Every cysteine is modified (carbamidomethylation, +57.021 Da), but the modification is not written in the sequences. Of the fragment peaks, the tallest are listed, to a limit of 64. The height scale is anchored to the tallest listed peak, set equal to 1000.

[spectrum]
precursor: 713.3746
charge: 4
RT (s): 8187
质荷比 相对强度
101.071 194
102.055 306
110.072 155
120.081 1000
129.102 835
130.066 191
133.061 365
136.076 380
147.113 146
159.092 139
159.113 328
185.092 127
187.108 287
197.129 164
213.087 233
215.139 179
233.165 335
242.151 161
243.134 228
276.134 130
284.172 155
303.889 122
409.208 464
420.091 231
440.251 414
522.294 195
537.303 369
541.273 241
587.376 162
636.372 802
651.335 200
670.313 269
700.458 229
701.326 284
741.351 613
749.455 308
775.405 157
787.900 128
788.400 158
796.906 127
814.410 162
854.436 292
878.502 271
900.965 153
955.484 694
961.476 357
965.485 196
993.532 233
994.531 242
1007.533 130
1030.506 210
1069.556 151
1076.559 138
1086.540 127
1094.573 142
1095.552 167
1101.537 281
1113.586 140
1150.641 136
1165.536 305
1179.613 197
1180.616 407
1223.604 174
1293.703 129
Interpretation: KVPDPVLEESFQQLQR(+0.98)TLAEEQHK - toss-up, 40%; or KVPDPVLEESFQQLQRTLAEEQHK isolated at M+1 - long shot, 20%; or KVPDPVLEESFQQLQ(+0.98)RTLAEEQHK - long shot, 15%; or KVPDPVLEESFQQ(+0.98)LQRTLAEEQHK - long shot, 10%
Source protein: Periplakin (PPL, O60437); Position in protein: 940-963; Species: Homo sapiens
Marked peaks under the best match:
* 101.071 = imm. Q
* 102.055 = imm. E
* 110.072 = imm. H
* 120.081 = imm. F
* 129.102 = y1-H2O
* 147.113 = y1
* 284.172 = y2
* 409.208 = internal-VPDP
* 440.251 = b4
* 522.294 = internal-PDPVL
* 537.303 = b5
* 541.273 = y4
* 636.372 = b6
* 651.335 = internal-PDPVLE
* 670.313 = y5
* 741.351 = y6
* 749.455 = b7
* 854.436 = y7
* 878.502 = b8
* 955.484 = y8
* 1007.533 = b9
* 1076.559 = b10-H2O
* 1094.573 = b10
* 1095.552 = y9-NH3
* 1223.604 = y10-NH3

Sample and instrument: Derived from Homo sapiens. Sample details: material: stimulated saliva; extract: LysC and trypsin digest; method: nano-LC C18 reversed phase, Q Exactive HF, top12 DDA HCD. Proteolytic enzyme: trypsin. The peptide ions were fragmented by HCD.